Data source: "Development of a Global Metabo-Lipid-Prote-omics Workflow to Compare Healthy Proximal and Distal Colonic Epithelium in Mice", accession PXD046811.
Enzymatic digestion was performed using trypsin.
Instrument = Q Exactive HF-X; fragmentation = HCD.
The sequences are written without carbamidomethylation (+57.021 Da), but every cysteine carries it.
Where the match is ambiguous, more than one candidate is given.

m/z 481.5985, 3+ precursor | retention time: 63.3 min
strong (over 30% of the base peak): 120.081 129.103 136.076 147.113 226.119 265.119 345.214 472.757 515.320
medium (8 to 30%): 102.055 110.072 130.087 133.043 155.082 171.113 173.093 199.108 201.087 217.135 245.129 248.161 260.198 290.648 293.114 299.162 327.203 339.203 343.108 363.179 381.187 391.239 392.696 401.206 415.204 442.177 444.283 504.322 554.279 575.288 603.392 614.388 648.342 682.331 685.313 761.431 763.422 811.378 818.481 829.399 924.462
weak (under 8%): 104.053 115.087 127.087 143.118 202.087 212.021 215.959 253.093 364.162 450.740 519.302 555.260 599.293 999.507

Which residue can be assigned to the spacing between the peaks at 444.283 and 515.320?
Gap 71.037: alanine (A), residue mass 71.037.

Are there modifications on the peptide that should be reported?
Negative.

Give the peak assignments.
345.21 → y(3)
120.08 → immonium F
147.11 → y(1)
129.10 → y(1)-H2O
226.12 → b(2)-H2O
515.32 → y(5)
110.07 → immonium H
130.09 → y(1)-NH3
381.19 → b(3)
829.40 → b(7)
217.14 → int(PF-CO)
444.28 → y(4)
614.39 → y(6)
248.16 → y(2)
171.11 → int(VA)
818.48 → y(8)
415.20 → b(7)²⁺
199.11 → int(PT)
245.13 → int(PF)
327.20 → y(3)-H2O
363.18 → b(3)-H2O
682.33 → b(6)
143.12 → int(VA-CO)
253.09 → int(DH)
999.51 → b(9)
364.16 → b(3)-NH3

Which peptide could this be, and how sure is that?
1) KDHPFGFVAVPTK 99%

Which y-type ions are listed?
y1, y2, y3, y4, y5, y6 and y8.